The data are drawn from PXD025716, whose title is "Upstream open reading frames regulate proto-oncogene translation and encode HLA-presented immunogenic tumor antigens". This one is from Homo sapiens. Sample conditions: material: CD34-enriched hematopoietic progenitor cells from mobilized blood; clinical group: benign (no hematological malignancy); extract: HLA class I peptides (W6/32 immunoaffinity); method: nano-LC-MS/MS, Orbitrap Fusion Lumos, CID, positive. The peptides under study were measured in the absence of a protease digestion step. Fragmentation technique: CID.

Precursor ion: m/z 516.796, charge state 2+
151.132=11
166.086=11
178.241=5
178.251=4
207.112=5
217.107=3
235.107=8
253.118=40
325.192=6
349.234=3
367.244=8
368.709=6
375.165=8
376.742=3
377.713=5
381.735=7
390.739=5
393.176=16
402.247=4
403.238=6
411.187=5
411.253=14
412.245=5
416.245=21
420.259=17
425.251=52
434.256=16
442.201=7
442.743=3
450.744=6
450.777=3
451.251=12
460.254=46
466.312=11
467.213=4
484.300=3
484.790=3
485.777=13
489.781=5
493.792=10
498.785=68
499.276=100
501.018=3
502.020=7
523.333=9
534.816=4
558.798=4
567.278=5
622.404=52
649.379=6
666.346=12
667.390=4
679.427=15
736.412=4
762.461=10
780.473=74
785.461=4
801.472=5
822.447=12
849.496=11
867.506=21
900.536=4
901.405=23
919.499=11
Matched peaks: y1 166.09; y2-18 235.11; y2 253.12; b3-18 349.23; b3 367.24; b8-18(2+) 381.74; b8(2+) 390.74; y4-18 393.18; y4 411.19; b9-18(2+) 425.25; b9(2+) 434.26; y9-18(2+) 451.25; y9(2+) 460.25; b4 466.31; b5 523.33; y6 567.28; b6 622.40; y7 666.35; b7 679.43; b8-18 762.46; b8 780.47; y8 822.45; b9-18 849.50; b9 867.51; y9 919.50
ID: LPRVGVGTSF
P(correct): 0.99
Modified residues: none | Elemental formula: C47H77N13O13 | Intensity explained: 53% | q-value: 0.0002 | Source protein: Lipopolysaccharide-responsive and beige-like anchor protein (LRBA, P50851) | Taxon: Homo sapiens | Residues whose order the peaks leave open: none